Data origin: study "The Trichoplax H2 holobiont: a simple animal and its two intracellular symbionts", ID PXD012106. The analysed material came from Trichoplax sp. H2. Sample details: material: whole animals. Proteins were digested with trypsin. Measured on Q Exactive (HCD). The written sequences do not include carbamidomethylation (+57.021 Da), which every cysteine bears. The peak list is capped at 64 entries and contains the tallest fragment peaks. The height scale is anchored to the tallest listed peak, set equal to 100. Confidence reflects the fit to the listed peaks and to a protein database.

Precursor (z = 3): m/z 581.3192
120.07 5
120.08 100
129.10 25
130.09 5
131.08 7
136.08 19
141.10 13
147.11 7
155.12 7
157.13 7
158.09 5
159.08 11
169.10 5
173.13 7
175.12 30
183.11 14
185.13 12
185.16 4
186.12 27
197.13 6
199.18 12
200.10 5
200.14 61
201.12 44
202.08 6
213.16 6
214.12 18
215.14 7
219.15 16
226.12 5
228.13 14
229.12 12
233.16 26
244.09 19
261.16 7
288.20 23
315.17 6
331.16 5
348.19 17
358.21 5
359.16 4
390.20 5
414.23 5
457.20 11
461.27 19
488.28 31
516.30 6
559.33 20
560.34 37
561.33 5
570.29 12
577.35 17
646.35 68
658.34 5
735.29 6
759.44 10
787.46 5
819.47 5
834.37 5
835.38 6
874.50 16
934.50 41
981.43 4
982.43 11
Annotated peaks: 147.11 (y1) | 348.19 (y3) | 461.27 (y4) | 560.34 (y5) | 787.46 (y7) | 874.50 (y8) | 214.12 (b2) | 457.20 (b4) | 570.29 (b5) | 129.10 (y1-18) | 130.09 (y1-17) | 331.16 (y3-17) | 186.12 (a2)
Peptide: NVDQIAQVSNIVINSK, 99%
Calculated monoisotopic mass: 1740.9370 Da | Precursor error: -0.7 ppm | Backbone bonds with an ion: 9 of 15 | Precursor neutral mass: 1740.936 Da